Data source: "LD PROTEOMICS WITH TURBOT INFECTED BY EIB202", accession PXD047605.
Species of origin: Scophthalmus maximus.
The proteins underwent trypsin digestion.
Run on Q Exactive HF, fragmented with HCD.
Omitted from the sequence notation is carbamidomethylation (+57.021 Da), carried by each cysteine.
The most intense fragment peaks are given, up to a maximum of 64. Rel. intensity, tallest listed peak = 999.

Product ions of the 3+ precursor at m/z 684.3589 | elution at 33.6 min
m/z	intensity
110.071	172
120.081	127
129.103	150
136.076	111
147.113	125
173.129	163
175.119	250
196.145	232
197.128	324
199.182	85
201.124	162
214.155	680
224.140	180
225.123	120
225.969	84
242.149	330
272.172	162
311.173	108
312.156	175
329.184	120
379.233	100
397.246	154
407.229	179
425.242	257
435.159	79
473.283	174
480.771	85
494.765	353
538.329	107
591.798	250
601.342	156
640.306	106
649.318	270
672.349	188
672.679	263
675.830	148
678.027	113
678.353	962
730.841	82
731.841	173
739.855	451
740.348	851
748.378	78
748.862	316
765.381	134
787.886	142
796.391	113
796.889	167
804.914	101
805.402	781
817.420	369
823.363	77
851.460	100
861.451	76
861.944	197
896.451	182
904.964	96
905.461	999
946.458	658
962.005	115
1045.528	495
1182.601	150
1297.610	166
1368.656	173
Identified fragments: {"175.12": "y1", "473.28": "y4", "601.34": "y5", "817.42": "y7", "946.46": "y8", "1045.53": "y9", "1182.60": "y10", "591.80": "y10^2", "1297.61": "y11", "649.32": "y11^2", "1368.66": "y12", "748.86": "y13^2", "805.40": "y14^2", "861.94": "y15^2", "905.46": "y16^2", "962.01": "y17^2", "242.15": "b2", "329.18": "b3", "640.31": "y11-18^2", "675.83": "y12-18^2", "739.86": "y13-18^2", "740.35": "y13-17^2", "796.39": "y14-18^2", "796.89": "y14-17^2", "896.45": "y16-18^2", "224.14": "b2-18", "225.12": "b2-17", "311.17": "b3-18", "312.16": "b3-17", "425.24": "b4-17", "538.33": "b5-17", "851.46": "b8-18", "494.77": "b9-18^2", "214.16": "a2", "678.35": "p-18^3", "173.13": "LS-28 internal", "201.12": "LS internal", "110.07": "imm. H"}
First choice: QLSLLQAN(+0.98)HVESEQGLQR
P(correct): 0.99
Calculated mass: 2050.0443 Da
Precursor error: +5.1 ppm
Bonds covered: 14 of 17